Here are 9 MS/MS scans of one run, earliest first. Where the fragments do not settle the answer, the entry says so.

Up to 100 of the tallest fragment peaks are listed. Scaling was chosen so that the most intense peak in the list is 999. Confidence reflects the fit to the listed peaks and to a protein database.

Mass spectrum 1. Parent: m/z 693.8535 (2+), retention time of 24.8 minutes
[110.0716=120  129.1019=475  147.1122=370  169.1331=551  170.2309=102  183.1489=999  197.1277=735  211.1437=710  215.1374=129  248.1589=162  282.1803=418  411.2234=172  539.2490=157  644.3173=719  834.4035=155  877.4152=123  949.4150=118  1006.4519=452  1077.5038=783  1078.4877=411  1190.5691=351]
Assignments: {"y1": 147.11, "y2": 248.16, "y3": 411.22, "y7": 834.40, "y9": 1006.45, "y10": 1077.50, "y10^2": 539.25, "y11": 1190.57, "y12^2": 644.32, "b2": 197.13, "y1-H2O": 129.10, "a2": 169.13, "internal PL-CO": 183.15, "internal PL": 211.14, "internal PLA": 282.18, "Imm-H": 110.07}
Top candidate: VPLAGDGQTHYTK [very strong]
Modifications: none
Chemical formula: C61H95N17O20
Taxon: Phaeocystis antarctica

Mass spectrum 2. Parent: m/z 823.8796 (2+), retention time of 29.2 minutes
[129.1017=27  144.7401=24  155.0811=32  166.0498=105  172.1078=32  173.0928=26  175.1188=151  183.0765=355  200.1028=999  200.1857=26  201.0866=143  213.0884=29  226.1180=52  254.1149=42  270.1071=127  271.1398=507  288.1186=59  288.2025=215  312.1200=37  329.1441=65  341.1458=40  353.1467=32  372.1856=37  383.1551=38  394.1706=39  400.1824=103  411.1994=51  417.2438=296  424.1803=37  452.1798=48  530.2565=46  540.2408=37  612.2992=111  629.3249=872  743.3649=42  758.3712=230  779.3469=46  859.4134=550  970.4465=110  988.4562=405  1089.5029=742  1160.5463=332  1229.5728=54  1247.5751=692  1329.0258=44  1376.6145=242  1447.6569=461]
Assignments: {"y1": 175.12, "y2": 288.20, "y3": 417.24, "y5": 629.32, "y6": 758.37, "y7": 859.41, "y8": 988.46, "y9": 1089.50, "y10": 1160.55, "y11": 1247.58, "y12": 1376.61, "y13": 1447.66, "b2": 200.10, "b3": 271.14, "b4": 400.18, "y5-NH3": 612.30, "y8-H2O": 970.45, "y11-H2O": 1229.57, "y14-H2O^2": 779.35, "b2-NH3": 183.08, "b3-NH3": 254.11, "b4-NH3": 383.16, "b6-H2O": 540.24, "a2": 172.11, "a4": 372.19, "internal AT-H2O": 155.08, "internal AT": 173.09, "internal AE": 201.09, "internal PD": 213.09, "internal AES-H2O": 270.11, "internal AES": 288.12, "internal QAE": 329.14}
Top candidate: AQAESATETEPDELR [very strong]
Modifications: none
Chemical formula: C66H107N19O30
Taxon: Phaeocystis antarctica

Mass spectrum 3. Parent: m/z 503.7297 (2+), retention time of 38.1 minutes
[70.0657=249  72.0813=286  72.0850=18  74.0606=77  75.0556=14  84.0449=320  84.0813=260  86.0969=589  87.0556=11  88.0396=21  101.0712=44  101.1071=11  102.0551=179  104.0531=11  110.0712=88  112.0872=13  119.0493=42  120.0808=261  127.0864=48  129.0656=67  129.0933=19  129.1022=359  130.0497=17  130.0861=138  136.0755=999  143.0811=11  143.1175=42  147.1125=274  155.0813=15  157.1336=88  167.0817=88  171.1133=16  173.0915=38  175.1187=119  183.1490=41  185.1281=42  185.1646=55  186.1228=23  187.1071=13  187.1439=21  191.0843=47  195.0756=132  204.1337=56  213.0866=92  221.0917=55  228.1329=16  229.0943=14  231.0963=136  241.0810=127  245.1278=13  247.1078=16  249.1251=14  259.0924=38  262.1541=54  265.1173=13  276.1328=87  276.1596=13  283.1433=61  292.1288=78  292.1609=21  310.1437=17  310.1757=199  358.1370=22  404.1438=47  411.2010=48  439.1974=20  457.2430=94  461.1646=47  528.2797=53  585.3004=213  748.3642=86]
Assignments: {"y1": 147.11, "y2": 310.18, "y3": 457.24, "y4": 528.28, "y5": 585.30, "y6": 748.36, "b2": 259.09, "y1-H2O": 129.10, "y1-NH3": 130.09, "b2-H2O": 241.08, "b3-H2O": 404.14, "b4-H2O": 461.16, "a1": 102.06, "a2": 231.10, "internal GA-CO": 101.07, "internal GA": 129.07, "internal YG": 221.09, "internal GAF": 276.13, "internal YGA": 292.13, "internal YGAF": 439.20, "Imm-E-H2O": 84.04, "Imm-K-NH3": 84.08, "Imm-K": 101.11, "Imm-F": 120.08, "Imm-Y": 136.08}
Top candidate: EEYGAFYK [very strong]
Modifications: none
Chemical formula: C48H63N9O15

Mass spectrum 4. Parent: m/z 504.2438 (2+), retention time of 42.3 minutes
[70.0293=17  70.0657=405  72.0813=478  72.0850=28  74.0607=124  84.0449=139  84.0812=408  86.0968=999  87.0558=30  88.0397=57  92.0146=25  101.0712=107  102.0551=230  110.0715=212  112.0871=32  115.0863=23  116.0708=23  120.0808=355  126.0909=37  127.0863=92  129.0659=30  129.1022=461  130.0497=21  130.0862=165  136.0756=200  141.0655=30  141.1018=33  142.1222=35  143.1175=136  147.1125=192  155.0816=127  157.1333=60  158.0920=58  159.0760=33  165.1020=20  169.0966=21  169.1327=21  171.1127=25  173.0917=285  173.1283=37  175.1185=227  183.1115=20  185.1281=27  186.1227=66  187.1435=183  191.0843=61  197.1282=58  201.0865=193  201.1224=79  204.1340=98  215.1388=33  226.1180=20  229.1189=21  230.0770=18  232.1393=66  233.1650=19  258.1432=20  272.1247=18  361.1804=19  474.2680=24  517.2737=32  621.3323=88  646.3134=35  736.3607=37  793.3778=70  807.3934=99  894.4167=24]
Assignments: {"y1": 175.12, "y2": 232.14, "y3": 361.18, "y4": 474.27, "y5": 621.33, "y6": 736.36, "y7": 807.39, "b2": 201.09, "b3": 272.12, "y1-NH3": 158.09, "a2": 173.09, "Imm-E-H2O": 84.04, "Imm-L/I": 86.10, "Imm-D": 88.04, "Imm-E": 102.06, "Imm-R-NH3": 112.09, "Imm-F": 120.08}
Top candidate: AEADFLEGR [very strong]
Modifications: none
Chemical formula: C43H66N12O16
Taxon: Phaeocystis antarctica

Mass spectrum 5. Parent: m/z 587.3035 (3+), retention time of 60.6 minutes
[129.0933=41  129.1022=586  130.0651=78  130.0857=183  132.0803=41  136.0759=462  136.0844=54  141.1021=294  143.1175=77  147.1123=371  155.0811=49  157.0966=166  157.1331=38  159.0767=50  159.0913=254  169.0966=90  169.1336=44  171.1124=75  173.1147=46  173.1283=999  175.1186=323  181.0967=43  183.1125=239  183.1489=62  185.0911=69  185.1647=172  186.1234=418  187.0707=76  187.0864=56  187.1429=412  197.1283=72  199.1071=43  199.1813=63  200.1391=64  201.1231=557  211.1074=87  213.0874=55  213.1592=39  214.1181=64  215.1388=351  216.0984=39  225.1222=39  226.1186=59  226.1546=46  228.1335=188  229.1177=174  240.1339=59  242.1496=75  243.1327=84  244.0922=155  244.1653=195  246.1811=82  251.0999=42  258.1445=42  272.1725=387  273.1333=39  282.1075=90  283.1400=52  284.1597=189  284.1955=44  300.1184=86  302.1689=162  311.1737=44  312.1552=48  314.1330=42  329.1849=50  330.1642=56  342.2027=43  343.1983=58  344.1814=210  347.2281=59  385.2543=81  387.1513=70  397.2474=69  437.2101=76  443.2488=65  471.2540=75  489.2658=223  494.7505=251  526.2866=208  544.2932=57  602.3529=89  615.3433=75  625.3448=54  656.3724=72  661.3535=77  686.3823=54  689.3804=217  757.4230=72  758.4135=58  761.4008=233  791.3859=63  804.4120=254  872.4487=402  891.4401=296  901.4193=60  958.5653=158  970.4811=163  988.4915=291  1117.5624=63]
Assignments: {"y1": 147.11, "y2": 246.18, "y4": 489.27, "y5": 602.35, "y6": 689.38, "y7": 804.41, "y8": 891.44, "y9": 988.49, "y9^2": 494.75, "b2": 201.12, "b3": 302.17, "b5": 544.29, "y1-H2O": 129.10, "y1-NH3": 130.09, "y3-NH3": 343.20, "y4-H2O": 471.25, "y9-H2O": 970.48, "b2-H2O": 183.11, "b3-H2O": 284.16, "b4-H2O": 397.25, "b5-H2O": 526.29, "a2": 173.13, "internal PSD-H2O": 282.11, "internal PSD": 300.12, "internal SIE-H2O": 312.16, "internal EPS": 314.13, "internal SIE": 330.16, "internal LEV": 342.20, "internal TLE": 344.18, "internal PSDS": 387.15, "internal VTLE": 443.25}
Top candidate: TVTLEVEPSDSIENVK [very strong]
Modifications: none
Chemical formula: C75H126N18O30
Taxon: Phaeocystis antarctica
Likely also present: LWDAATLEPR (2+, m/z 586.31): y1 175.12, y2 272.17, y5 615.34, y6 686.38, y7 757.42, y8 872.45

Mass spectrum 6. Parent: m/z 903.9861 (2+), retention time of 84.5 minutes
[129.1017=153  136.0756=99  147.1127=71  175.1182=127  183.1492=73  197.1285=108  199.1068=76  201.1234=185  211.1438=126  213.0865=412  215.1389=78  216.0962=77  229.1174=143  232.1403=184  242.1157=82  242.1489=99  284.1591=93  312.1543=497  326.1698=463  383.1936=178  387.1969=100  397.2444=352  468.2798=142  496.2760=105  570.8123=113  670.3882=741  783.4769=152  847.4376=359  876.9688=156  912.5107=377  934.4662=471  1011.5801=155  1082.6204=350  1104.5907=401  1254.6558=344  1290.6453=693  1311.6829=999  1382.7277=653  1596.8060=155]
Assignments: {"y1": 175.12, "y2": 232.14, "y6": 670.39, "y7": 783.48, "y8": 912.51, "y9": 1011.58, "y10": 1082.62, "y12": 1254.66, "y13": 1311.68, "y14": 1382.73, "y16": 1596.81, "y17^2": 847.44, "b2": 211.14, "b3": 326.17, "b5": 496.28, "a2": 183.15, "a5": 468.28, "internal VE-CO": 201.12, "internal PD": 213.09, "internal VE": 229.12, "internal PDV": 312.15, "internal PDVA": 383.19}
Top candidate: LPDVAGGDAVEIPLVEGR [very strong]
Modifications: none
Chemical formula: C79H131N21O27
Taxon: Phaeocystis antarctica

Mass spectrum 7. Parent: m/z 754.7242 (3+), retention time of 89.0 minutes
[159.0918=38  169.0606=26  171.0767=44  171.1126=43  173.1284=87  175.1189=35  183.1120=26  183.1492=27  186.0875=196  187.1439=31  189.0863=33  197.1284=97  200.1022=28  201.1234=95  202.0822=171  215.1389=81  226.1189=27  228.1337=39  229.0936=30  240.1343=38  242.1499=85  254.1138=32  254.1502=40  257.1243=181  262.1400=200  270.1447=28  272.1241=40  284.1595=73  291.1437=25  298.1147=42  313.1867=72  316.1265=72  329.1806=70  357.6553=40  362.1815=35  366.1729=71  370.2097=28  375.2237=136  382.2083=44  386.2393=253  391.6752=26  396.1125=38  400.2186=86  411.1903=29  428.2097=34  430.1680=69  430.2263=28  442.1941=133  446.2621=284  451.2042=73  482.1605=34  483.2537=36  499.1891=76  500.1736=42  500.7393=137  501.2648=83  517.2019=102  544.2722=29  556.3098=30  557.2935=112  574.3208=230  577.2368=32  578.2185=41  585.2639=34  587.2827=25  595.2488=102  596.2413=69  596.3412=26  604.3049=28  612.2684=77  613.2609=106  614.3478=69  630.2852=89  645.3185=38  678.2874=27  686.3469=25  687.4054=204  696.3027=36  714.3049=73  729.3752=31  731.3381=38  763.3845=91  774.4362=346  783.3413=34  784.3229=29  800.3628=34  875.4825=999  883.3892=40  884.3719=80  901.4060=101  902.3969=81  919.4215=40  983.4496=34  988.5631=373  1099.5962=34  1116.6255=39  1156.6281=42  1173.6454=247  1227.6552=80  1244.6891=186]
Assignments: {"y2": 262.14, "y3": 375.22, "y4": 446.26, "y5": 574.32, "y6": 687.41, "y7": 774.44, "y8": 875.48, "y9": 988.56, "y10": 1116.63, "y11": 1173.65, "y12": 1244.69, "b2": 202.08, "b3": 316.13, "b4": 430.17, "b5": 517.20, "b6": 630.29, "b7": 731.34, "b9": 919.42, "y5-H2O": 556.31, "y5-NH3": 557.29, "y10-NH3": 1099.60, "y11-NH3": 1156.63, "y12-NH3": 1227.66, "b3-H2O": 298.11, "b5-H2O": 499.19, "b5-NH3": 500.17, "b6-H2O": 612.27, "b6-NH3": 613.26, "b7-NH3": 714.30, "b8-H2O": 800.36, "b9-H2O": 901.41, "internal TS-H2O": 171.08, "internal VA": 171.11, "internal SI-CO": 173.13, "internal SI-H2O": 183.11, "internal GQ": 186.09, "internal IT-CO": 187.14, "internal TS": 189.09, "internal IT-H2O": 197.13, "internal QA": 200.10, "internal SI": 201.12, "internal IT": 215.14, "internal VAG": 228.13, "internal NN": 229.09, "internal QI": 242.15, "internal AGQ": 257.12, "internal IQA": 313.19, "internal SIQ": 329.18, "internal AGQI": 370.21, "internal GQIT": 400.22}
Top candidate: SNNNSITSTVAGQITSIQALDK [very strong]
Modifications: none
Chemical formula: C93H160N28O37
Taxon: Phaeocystis antarctica

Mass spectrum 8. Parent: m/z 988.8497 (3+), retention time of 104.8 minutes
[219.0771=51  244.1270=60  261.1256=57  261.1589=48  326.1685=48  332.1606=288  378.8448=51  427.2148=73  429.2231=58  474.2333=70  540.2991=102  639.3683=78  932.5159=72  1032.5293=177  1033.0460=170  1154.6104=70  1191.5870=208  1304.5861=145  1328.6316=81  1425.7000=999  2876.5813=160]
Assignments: {"y9": 932.52, "y12": 1191.59, "y13": 1328.63, "y14": 1425.70, "y20^2": 1032.53, "b3": 332.16, "y5-NH3": 474.23, "internal AM[Oxidation]": 219.08, "internal M[Oxidation]L": 261.13, "internal PISE": 427.21, "internal PISEL": 540.30, "internal PISELV": 639.37}
Top candidate: LAM[Oxidation]LAAAGWPISELVPHGSDSILQSTAGR [weak]

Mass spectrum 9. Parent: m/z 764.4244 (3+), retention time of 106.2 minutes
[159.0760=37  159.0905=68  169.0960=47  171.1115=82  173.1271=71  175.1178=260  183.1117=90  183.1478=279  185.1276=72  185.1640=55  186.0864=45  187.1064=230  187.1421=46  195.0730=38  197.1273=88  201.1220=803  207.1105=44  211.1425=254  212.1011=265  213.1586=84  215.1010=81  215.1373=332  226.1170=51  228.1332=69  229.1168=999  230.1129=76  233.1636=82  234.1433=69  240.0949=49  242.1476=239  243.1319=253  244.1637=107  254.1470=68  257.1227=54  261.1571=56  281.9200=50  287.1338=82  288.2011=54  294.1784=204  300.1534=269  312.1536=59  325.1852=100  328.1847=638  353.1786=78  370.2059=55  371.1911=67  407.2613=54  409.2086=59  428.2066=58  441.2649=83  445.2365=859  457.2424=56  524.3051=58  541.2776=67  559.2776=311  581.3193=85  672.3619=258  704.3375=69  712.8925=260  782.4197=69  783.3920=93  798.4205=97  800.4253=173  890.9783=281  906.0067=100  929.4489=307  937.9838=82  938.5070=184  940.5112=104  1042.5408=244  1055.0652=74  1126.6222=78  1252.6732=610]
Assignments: {"y2": 234.14, "y4": 445.24, "y5": 559.28, "y6": 672.36, "y7": 800.43, "y8": 929.45, "y9": 1042.54, "y11": 1252.67, "b2": 229.12, "b3": 328.18, "b4": 441.26, "b8": 798.42, "y4-NH3": 428.21, "y5-H2O": 541.28, "y7-H2O": 782.42, "y7-NH3": 783.39, "b5-H2O": 524.31, "a2": 201.12, "internal PL-CO": 183.15, "internal AL": 185.13, "internal LV-CO": 185.16, "internal QG": 186.09, "internal LT-CO": 187.14, "internal LT-H2O": 197.13, "internal PL": 211.14, "internal NP": 212.10, "internal LV": 213.16, "internal LT": 215.14, "internal QP": 226.12, "internal LN": 228.13, "internal TQ": 230.11, "internal LQ": 242.15, "internal LE": 243.13, "internal QGA": 257.12, "internal TQG": 287.13, "internal LNP": 325.19, "internal LEQ-H2O": 353.18, "internal QGAL": 370.21, "internal LEQ": 371.19}
Top candidate: DLVLTQGALQPLLEQLNPNSK [very strong]
Modifications: none
Chemical formula: C101H171N27O33
Taxon: Phaeocystis antarctica

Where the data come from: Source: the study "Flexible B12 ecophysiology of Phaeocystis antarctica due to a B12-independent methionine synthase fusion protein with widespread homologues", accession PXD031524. The sample was obtained from Phaeocystis antarctica. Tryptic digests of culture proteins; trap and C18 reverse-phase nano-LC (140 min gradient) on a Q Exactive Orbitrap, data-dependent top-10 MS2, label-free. Cleavage enzyme: trypsin. Spectra were acquired on Q Exactive.